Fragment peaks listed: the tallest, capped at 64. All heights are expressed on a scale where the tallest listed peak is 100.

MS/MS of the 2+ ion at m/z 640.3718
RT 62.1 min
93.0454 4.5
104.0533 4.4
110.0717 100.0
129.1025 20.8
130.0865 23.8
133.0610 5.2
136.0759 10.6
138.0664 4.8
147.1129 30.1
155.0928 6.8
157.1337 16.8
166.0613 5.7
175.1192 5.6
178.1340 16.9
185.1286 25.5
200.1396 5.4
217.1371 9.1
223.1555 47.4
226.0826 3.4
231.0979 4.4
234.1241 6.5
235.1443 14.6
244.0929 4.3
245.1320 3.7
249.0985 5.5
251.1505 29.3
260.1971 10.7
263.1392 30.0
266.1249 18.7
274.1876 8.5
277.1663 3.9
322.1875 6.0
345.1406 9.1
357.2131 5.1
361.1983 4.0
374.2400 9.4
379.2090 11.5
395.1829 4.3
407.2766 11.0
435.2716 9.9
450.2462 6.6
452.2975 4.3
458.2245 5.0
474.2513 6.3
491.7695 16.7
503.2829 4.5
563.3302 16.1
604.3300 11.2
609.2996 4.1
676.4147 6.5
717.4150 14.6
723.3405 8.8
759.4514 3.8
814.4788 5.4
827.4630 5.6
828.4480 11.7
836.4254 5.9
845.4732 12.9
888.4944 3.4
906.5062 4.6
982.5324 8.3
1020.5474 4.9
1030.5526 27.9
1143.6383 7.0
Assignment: IALHQLTENIK
Match confidence: very strong
Not ruled out: -
Mods: none
Theoretical neutral mass: 1278.7296 Da
Error: -0.4 ppm
Intensity explained: 70%
Neutral mass: 1278.729 Da
Annotated peaks:
mz,ion
110.07,imm H
223.16,internal-LH-CO
147.11,y1
251.15,internal-LH
185.13,b2
130.09,y1-NH3
129.10,y1-H2O
266.12,internal-HQ
157.13,a2
491.77,y8^2+
563.33,b5
717.42,y6
845.47,y7
828.45,y7-NH3
379.21,internal-LHQ
604.33,y5
407.28,a4
260.20,y2
435.27,b4
374.24,y3
345.14,internal-TEN
982.53,y8
450.25,internal-ALHQ
676.41,b6
322.19,internal-ALH
827.46,y7-H2O
357.21,y3-NH3
458.22,internal-LTEN
1020.55,b9
906.51,b8
503.28,y4
231.10,internal-TE
244.09,internal-EN
759.45,b7-H2O
888.49,b8-H2O
226.08,internal-EN-H2O

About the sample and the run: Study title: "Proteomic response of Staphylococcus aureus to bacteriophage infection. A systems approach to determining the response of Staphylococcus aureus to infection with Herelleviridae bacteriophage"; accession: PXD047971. Sample: Staphylococcus aureus. Sample conditions: strain: SA191REV (sequence type 239); material: cells; medium: LB. The digestion used trypsin. The instrument was Q Exactive HF.